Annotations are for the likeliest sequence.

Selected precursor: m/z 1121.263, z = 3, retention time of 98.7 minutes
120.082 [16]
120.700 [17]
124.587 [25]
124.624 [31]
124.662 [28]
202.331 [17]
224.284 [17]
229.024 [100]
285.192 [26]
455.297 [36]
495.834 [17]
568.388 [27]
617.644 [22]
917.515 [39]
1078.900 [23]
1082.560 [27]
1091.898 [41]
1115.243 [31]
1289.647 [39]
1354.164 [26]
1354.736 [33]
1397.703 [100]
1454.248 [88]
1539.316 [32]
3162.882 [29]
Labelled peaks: y10+ (1082.560), y17++ (917.515), y24++ (1289.647), y25++ +E (1354.164), y26++ +S (1397.703), y27++ +I (1454.248), y29++ +GI (1539.316), b3+ +KGV (285.192), b5+ +GI (455.297), b6+ +I (568.388), precursor-H2O+++ (1115.243)
Matches:
- KGVGIISEGNETVEDIAARLNIPVSQVNPRDA - 60%
Neutral mass: 3360.767 Da

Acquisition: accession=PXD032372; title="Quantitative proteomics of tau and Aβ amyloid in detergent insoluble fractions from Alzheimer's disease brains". Organism(s): Homo sapiens. Sample details: material: frontal cortex; clinical group: Alzheimer's disease. Enzymatic digestion was performed using Lys-N. For these measurements the instrument was Orbitrap Eclipse and fragmentation was done by HCD.